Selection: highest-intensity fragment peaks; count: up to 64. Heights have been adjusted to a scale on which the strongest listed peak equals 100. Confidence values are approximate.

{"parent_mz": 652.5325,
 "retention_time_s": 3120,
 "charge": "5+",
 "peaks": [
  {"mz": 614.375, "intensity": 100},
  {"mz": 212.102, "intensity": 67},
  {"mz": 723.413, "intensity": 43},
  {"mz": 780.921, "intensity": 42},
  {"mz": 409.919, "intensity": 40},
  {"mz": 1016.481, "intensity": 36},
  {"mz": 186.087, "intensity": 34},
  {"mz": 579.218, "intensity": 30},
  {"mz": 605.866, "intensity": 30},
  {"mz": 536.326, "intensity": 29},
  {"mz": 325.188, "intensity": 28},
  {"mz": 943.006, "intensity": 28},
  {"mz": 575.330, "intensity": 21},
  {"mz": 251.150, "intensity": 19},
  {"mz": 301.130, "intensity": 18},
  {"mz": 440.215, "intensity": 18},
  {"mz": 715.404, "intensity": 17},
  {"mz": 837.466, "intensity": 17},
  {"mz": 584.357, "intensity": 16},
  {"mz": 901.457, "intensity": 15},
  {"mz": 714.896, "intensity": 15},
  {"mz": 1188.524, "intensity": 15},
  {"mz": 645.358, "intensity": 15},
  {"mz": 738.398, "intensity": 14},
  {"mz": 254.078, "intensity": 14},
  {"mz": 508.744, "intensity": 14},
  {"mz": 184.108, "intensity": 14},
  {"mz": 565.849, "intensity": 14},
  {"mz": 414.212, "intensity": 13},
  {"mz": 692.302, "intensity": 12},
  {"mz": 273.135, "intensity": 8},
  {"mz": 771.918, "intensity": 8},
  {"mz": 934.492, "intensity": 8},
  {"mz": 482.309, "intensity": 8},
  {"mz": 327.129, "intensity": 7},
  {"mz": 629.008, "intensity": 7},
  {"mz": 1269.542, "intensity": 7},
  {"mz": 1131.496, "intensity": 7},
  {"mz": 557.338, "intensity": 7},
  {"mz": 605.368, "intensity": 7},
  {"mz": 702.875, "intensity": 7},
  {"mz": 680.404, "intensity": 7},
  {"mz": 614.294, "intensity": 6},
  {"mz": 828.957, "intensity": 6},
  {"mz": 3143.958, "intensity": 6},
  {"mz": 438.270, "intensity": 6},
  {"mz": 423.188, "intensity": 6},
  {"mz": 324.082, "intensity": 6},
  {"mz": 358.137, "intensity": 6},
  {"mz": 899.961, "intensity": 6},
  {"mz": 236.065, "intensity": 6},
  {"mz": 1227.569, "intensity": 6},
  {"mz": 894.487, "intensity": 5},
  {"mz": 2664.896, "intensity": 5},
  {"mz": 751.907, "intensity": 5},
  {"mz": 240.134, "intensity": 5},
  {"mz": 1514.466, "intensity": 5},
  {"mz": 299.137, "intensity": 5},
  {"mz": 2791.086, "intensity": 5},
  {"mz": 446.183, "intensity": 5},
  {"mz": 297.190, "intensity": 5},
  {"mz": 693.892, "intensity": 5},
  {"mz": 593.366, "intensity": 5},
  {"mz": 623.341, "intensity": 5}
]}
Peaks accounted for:
- 184.108: internal PN-CO
- 186.087: b2
- 212.102: internal PN
- 240.134: internal PAA
- 251.150: internal LH
- 273.135: internal HY-CO
- 301.130: internal HY
- 325.188: internal PNI
- 327.129: internal DPN
- 358.137: b4
- 409.919: y11^3
- 414.212: internal LHY
- 438.270: internal PNIL
- 440.215: internal DPNI
- 482.309: y4
- 557.338: y10-NH3^2
- 565.849: y10^2
- 575.330: internal PNILH
- 579.218: internal HYYD
- 605.866: y11-NH3^2
- 614.375: y11^2
- 629.008: y17^3
- 714.896: y13-NH3^2
- 715.404: y13-NH3^2 13C
- 723.413: y13^2
- 738.398: internal PNILHY
- 771.918: y14-H2O^2
- 780.921: y14^2
- 828.957: y15-NH3^2
- 837.466: y15^2
- 894.487: y16^2
- 934.492: y17-NH3^2
- 943.006: y17^2
Matches:
1. NAGDPNILHYYDPNIDSMPAAPPRRPIPR isolated at M+1	fairly confident, 85%
2. anything else	doubtful, 15%
Elemental formula: C144H221N43O42S
Intensity explained: 71%
Bonds covered: 10 of 28
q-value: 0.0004

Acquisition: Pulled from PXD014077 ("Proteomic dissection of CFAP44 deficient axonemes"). The analysed material came from Leishmania mexicana MHOM/GT/2001/U1103. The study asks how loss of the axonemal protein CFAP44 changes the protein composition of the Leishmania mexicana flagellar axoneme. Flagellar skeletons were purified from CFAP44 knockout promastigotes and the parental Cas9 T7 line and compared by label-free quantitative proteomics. Experimental condition: strain: MHOM/GT/2001/U1103 Cas9 T7; material: flagellar skeletons (axonemes) of promastigotes; genotype: parental (Cas9 T7); extract: detergent- and salt-insoluble flagellar skeleton fraction. Cleavage enzyme: trypsin. Mass spectrometer Q Exactive, fragmentation HCD.